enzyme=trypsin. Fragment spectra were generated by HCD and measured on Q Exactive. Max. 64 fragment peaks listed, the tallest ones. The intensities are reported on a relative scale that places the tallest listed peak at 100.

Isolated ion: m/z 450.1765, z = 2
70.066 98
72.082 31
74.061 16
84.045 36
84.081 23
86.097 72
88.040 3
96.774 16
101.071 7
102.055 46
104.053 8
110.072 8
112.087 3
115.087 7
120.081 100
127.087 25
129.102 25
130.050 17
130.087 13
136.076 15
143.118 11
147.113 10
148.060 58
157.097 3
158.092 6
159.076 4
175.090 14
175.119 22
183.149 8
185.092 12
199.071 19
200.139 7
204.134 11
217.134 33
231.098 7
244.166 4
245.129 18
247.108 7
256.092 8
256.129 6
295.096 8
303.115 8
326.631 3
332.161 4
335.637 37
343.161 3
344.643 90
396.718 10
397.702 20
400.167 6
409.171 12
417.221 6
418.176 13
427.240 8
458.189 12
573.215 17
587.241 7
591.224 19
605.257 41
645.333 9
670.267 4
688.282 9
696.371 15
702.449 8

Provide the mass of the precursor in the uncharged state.
898.338 Da [(m/z − 1.00728) × 2].

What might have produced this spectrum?
FPSASDM(+15.99)E
Confidence: 0.95

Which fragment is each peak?
148.060 y1, 295.096 y2, 245.129 b2, 332.161 b3, 605.257 b6, 130.050 y1-H2O, 231.098 y2-CH4SO, 591.224 y6-CH4SO, 688.282 y7-CH4SO, 587.241 b6-H2O, 217.134 a2, 418.176 p-CH4SO(2+), 256.129 PSA internal, 343.161 PSAS internal, 458.189 PSASD internal, 70.066 imm(P), 84.045 imm(E-H2O), 88.040 imm(D), 102.055 imm(E), 104.053 imm(M), 120.081 imm(F)

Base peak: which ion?
The ion at m/z 120.081 is imm(F), corresponding to the immonium ion of phenylalanine.

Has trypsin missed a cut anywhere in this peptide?
Zero missed sites.

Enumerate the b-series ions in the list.
b2, b3 and b6.